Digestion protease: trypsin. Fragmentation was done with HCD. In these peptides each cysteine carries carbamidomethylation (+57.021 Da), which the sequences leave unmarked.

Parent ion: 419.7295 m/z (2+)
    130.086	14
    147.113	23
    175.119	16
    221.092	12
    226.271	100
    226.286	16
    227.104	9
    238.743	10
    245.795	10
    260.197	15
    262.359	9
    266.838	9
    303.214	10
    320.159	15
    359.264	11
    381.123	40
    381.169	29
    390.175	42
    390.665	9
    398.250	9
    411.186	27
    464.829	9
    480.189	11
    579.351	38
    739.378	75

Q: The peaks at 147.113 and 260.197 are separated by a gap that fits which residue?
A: The distance between the peaks is 113.084, which fits the residue mass of leucine or isoleucine (L/I), 113.084.

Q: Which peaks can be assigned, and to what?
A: y1-NH3 at 130.086, y1 at 147.113, y2 at 260.197, int(GYV) at 320.159, y3 at 359.264, int(CGY) at 381.123, b4 at 480.189, y5 at 579.351, y6 at 739.378

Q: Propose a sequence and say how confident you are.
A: VCGYVLK - confident, 99%

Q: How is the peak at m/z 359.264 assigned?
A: The ion y3 gives the peak at m/z 359.264; it corresponds to the last 3 residues (VLK), charge 1+.

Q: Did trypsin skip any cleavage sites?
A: None present.